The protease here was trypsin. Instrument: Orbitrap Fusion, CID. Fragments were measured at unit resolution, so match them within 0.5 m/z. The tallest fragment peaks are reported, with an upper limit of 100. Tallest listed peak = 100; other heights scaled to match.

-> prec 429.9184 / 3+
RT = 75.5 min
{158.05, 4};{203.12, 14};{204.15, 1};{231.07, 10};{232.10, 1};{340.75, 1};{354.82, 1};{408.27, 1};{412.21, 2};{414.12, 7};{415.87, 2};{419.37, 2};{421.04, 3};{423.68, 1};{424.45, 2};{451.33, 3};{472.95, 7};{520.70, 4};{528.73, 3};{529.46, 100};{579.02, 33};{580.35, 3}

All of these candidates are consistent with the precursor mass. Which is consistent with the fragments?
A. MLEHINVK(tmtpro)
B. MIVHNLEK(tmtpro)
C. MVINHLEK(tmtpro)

Choose C, MVINHLEK(tmtpro). The b and y ion matches total 3 for A, 6 for B and 9 for C.

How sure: very strong
Fragment annotation:
* 529.46 = y6++
* 579.02 = y7++
* 203.12 = a2+
* 231.07 = b2+
* 472.95 = y5++
* 451.33 = y1+
* 580.35 = y2+
* 419.37 = b7++